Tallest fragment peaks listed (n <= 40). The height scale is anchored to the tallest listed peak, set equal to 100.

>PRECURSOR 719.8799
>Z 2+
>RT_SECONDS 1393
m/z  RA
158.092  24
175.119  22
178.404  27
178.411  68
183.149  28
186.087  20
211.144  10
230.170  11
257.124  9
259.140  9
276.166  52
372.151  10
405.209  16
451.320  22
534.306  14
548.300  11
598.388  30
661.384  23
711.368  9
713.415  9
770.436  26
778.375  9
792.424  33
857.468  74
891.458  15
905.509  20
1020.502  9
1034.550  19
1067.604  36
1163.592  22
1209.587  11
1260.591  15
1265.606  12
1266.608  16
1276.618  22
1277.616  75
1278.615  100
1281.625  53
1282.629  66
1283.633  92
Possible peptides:
#1 (+304.21)-NELMLEETR, very strong
Formula: C54[13C]7H104N14[15N]2O21S
Mass error: -0.4 ppm
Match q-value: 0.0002
Source protein: DDB1- and CUL4-associated factor 6 (DCAF6, Q58WW2)
Location: 809-817
Protein's organism: Homo sapiens
Order not shown by the fragments: none
Peak identities:
- 158.092: y1-NH3
- 175.119: y1
- 259.140: y2-NH3
- 276.166: y2
- 405.209: y3
- 548.300: b2
- 661.384: b3
- 711.368: p-NH3++
- 778.375: y6
- 792.424: b4
- 891.458: y7
- 905.509: b5
- 1020.502: y8
- 1034.550: b6
- 1163.592: b7

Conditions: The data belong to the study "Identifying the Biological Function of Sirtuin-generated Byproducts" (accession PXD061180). Sample from Homo sapiens. Proteolytic enzyme: trypsin. Which instrument and fragmentation? Orbitrap Fusion Lumos and HCD.